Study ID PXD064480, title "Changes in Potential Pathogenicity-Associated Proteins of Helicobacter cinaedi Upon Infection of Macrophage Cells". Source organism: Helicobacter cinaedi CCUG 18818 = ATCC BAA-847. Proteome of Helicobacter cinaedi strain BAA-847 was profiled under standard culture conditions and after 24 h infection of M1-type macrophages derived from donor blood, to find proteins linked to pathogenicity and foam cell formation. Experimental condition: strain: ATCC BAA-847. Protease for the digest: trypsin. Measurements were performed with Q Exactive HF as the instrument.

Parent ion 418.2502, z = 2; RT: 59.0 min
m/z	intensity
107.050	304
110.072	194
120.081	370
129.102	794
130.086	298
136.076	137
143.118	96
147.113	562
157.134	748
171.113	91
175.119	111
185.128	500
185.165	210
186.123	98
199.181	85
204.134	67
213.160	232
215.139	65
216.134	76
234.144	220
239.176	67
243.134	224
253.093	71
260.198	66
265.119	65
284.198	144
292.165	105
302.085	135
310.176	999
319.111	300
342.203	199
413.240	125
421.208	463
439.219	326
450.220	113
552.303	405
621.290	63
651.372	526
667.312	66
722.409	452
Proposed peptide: LAVIEYK (firm)
Formula: C40H66N8O11
Calculated mass: 834.4851 Da
Explained intensity: 76%
Bonds covered: 6 of 6
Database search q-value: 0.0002
Protein match: Beta sliding clamp (dnaN, A0AAI8QI88)
Location: 175-181
Protein's organism: Helicobacter cinaedi
Neutral mass: 834.486 Da
Residues the ladder does not order: none
Assignments: 147.113 y1 | 310.176 y2 | 439.219 y3 | 552.303 y4 | 651.372 y5 | 722.409 y6 | 185.128 b2 | 284.198 b3 | 129.102 y1-H2O | 130.086 y1-NH3 | 292.165 y2-H2O | 421.208 y3-H2O | 157.134 a2 | 143.118 int AV-CO | 171.113 int AV | 185.165 int VI-CO | 213.160 int VI | 215.139 int IE-CO | 243.134 int IE | 342.203 int VIE | 413.240 int AVIE | 136.076 immonium Y